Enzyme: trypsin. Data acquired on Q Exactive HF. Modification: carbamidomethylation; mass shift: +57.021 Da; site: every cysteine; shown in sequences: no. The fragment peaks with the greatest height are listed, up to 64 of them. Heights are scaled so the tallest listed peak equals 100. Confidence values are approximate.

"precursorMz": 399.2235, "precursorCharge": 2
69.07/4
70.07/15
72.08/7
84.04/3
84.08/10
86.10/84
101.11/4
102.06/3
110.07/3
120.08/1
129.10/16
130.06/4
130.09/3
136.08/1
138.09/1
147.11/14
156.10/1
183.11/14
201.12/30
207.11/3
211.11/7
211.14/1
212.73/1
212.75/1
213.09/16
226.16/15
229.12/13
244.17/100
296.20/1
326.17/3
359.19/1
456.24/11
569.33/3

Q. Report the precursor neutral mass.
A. Neutral mass = 2 × (m/z − 1.00728) = 796.432 Da.

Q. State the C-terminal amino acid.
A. Lysine, written K.

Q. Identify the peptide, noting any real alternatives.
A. EVIPDPK
ID confidence: 0.99

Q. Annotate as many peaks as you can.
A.
ion	m/z
y1	147.11
y2	244.17
y3	359.19
y4	456.24
y5	569.33
b2	229.12
y1-H2O	129.10
y1-NH3	130.09
y2-H2O	226.16
b2-H2O	211.11
a1	102.06
a2	201.12
int IP	211.14
int PD	213.09
int IPD	326.17
imm. P	70.07
imm. V	72.08
imm. E-H2O	84.04
imm. K-NH3	84.08
imm. L/I	86.10
imm. K	101.11

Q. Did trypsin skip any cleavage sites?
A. Zero.

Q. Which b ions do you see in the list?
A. b2.

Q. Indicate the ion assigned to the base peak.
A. You are looking at y2 at m/z 244.17, which corresponds to the last 2 residues (PK), charge 1+.